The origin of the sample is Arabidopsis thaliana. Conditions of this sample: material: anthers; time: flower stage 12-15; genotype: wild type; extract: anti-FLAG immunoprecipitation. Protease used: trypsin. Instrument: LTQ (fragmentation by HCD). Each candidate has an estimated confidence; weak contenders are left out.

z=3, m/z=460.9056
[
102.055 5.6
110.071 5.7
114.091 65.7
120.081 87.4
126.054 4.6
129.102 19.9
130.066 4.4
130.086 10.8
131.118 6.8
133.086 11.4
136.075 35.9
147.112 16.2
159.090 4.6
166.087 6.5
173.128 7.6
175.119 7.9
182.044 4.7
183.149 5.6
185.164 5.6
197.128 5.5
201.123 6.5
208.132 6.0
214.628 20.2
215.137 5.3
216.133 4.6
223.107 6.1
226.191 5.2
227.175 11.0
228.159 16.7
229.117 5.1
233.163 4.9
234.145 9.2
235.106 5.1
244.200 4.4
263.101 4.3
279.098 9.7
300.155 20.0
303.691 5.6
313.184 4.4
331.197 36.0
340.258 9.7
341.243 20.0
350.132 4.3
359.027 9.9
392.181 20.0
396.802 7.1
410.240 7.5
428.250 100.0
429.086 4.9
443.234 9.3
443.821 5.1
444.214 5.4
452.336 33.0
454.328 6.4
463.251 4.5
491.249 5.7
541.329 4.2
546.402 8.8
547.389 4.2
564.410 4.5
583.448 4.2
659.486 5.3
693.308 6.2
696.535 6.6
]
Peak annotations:
imm(F): 120.081
y1-H2O: 129.102
y1-NH3: 130.086
imm(Y): 136.075
y1: 147.112
internal DL-CO: 201.123
y4^2: 214.628
y2-H2O: 216.133
internal DL: 229.117
y2: 234.145
internal DF-CO: 235.106
internal DF: 263.101
b2: 279.098
y3-H2O: 313.184
y3: 331.197
internal SDF: 350.132
b3: 392.181
y4-H2O: 410.240
y4: 428.250
a4: 463.251
b4: 491.249
y5: 541.329
b6: 693.308
Top candidate: YDLVSDFLPPSK (0.99)
Formula: C65H97N13O20
Monoisotopic mass: 1379.6973 Da
Matched intensity: 53%
Bond coverage: 9 of 11
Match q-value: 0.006
From protein: Phytyl ester synthase 1, chloroplastic (PES1, Q9ZVN2)
Order taken from the database: Y1-D2, S5-D6